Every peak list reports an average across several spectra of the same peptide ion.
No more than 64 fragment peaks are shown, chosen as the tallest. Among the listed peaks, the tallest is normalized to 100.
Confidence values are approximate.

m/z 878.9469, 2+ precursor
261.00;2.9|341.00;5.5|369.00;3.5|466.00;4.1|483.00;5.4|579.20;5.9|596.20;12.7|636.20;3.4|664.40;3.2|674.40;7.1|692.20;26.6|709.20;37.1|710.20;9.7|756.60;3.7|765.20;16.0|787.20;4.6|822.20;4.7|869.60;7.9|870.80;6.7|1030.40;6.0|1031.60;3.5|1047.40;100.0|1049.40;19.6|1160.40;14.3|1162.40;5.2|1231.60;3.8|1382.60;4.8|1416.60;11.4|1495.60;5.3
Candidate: ILNPSANPEGQFIDNK
Estimated confidence: fairly confident, 90%
Lower-ranked matches: none
Modified residues: none | Intensity explained: 64% | Bonds covered: 6 of 15 | Stretches of unproven order: L2-N3, P4-A6, P8-Q11, F12-D14, N15-K16
Fragment assignments:
261.00 → y2
341.00 → b3
579.20 → b6-17
596.20 → b6
636.20 → y5
692.20 → b7-18
709.20 → y13(2+)
822.20 → y15(2+)
1030.40 → y9-17
1031.60 → y9-17 M+1
1047.40 → y9
1416.60 → y13

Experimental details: The sample derives from Danio rerio. MS2 fragmentation method: CID. Fragments were measured at unit resolution, so match them within 0.5 m/z.